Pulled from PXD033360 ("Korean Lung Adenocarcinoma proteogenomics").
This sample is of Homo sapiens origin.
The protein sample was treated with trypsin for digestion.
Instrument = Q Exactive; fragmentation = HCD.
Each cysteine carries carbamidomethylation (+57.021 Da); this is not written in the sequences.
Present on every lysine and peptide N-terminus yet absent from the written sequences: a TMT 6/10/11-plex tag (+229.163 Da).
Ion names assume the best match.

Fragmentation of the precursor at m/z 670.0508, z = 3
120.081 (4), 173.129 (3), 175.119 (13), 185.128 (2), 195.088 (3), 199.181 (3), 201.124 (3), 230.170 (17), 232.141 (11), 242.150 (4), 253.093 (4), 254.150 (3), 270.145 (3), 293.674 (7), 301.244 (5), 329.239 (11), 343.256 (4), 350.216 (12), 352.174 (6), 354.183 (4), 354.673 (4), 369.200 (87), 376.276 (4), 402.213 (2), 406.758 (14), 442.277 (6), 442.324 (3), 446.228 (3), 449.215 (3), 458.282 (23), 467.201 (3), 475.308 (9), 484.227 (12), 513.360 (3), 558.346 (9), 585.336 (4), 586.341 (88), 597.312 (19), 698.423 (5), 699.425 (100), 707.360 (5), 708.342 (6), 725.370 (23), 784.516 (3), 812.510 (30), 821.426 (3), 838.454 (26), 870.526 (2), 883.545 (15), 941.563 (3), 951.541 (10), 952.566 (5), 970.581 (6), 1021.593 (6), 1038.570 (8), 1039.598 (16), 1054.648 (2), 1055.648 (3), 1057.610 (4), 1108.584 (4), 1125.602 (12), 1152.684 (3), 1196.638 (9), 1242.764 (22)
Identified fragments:
m/z 173.129: internal-SL-CO
m/z 175.119: y1
m/z 185.128: internal-LA
m/z 195.088: internal-HG
m/z 201.124: internal-SL
m/z 230.170: whole tag
m/z 232.141: y2
m/z 242.150: internal-QL
m/z 253.093: internal-DH
m/z 301.244: a1
m/z 329.239: b1
m/z 352.174: y3-NH3
m/z 354.183: y6-H2O^2
m/z 354.673: y6-NH3^2
m/z 369.200: y3
m/z 458.282: b2
m/z 467.201: y4-NH3
m/z 484.227: y4
m/z 558.346: a3
m/z 586.341: b3
m/z 597.312: y5
m/z 699.425: b4
m/z 707.360: y6-H2O
m/z 708.342: y6-NH3
m/z 725.370: y6
m/z 784.516: a5
m/z 812.510: b5
m/z 821.426: y7-NH3
m/z 838.454: y7
m/z 883.545: b6
m/z 951.541: y8
m/z 952.566: b7-H2O
m/z 970.581: b7
m/z 1038.570: y9
m/z 1039.598: b8-H2O
m/z 1057.610: b8
m/z 1108.584: y10-NH3
m/z 1125.602: y10
m/z 1152.684: b9-H2O
m/z 1196.638: y11
Assignment: VEQLLASSLLQLDHGR 99%
PTMs: only the fixed ones; Elemental formula: C85[13C]4H151N24[15N]O27; Intensity explained: 83%; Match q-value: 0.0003; Taxon: Homo sapiens; Neutral mass: 2007.131 Da; Residues the ladder does not order: none